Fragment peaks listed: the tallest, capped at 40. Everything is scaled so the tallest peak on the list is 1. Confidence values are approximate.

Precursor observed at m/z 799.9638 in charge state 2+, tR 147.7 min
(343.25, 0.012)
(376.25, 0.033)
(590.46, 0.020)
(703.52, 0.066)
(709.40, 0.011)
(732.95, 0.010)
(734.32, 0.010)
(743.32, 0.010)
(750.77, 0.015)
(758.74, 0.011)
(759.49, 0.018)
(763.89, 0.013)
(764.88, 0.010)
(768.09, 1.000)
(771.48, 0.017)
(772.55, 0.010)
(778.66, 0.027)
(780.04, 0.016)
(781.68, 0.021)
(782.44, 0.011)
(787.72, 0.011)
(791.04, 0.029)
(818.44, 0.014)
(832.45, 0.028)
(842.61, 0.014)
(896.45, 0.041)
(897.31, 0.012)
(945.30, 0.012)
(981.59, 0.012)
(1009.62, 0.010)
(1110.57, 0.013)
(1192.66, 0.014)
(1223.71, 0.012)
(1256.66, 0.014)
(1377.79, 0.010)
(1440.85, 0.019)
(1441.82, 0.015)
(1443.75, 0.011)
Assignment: (+229.16)-LM(+15.99)QYDITIK(+229.16), 90%
Elemental formula: C67[13C]8H125N13[15N]2O20S | Explained intensity: 13% | Bonds covered: 3 of 8 | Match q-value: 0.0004 | Protein match: Inter-alpha-trypsin inhibitor heavy chain H1 (Itih1, Q61702) | Location: 169-177 | Neutral mass: 1597.913 Da
Fragment assignments: 376.25 is y1 | 703.52 is y4 | 791.04 is precursor-H2O^2 | 896.45 is b5 | 897.31 is b5 M+1 | 1110.57 is b7 | 1223.71 is b8

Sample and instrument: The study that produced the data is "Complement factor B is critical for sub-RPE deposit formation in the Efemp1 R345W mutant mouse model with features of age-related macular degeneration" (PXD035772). organism=Mus musculus. For digestion, trypsin was used. Acquired on Orbitrap Fusion Lumos with CID. Fragments were measured at unit resolution, so match them within 0.5 m/z.